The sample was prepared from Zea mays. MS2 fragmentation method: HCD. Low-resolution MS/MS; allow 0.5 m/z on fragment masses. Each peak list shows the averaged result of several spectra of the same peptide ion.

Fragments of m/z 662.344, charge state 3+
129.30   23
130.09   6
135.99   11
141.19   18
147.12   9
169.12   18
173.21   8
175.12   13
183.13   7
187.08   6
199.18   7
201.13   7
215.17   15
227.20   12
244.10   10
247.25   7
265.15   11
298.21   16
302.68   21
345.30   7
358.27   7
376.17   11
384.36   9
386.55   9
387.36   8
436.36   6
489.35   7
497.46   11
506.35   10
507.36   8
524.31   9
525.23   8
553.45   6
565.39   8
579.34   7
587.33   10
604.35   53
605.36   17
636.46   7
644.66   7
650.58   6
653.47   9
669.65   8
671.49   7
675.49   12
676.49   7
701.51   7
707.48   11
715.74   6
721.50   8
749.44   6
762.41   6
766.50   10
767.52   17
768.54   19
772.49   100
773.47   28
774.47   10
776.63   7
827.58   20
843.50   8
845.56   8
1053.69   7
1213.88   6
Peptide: EYTLKPLPEAAPAPAC(cam)TR - 0.90
PTMs: carbamidomethylation on C16; Formula: C88H141N23O27S; Monoisotopic mass: 1984.0088 Da; Bond coverage: 7 of 17; Stretches of unproven order: E1-L7, P8-A10, P14-A15, C16-T17
Assigned peaks: 135.99 [imm. Y]; 175.12 [y1]; 265.15 [a2]; 302.68 [y5^2]; 376.17 [b3-18]; 436.36 [y3]; 587.33 [y5-17]; 604.35 [y5]; 605.36 [y5 M+1]; 675.49 [y6]; 766.50 [b15-18^2]; 772.49 [y7]; 773.47 [y7 M+1]; 827.58 [b7-18]; 843.50 [y8]; 845.56 [b7]; 1053.69 [b9-18]; 1213.88 [b11]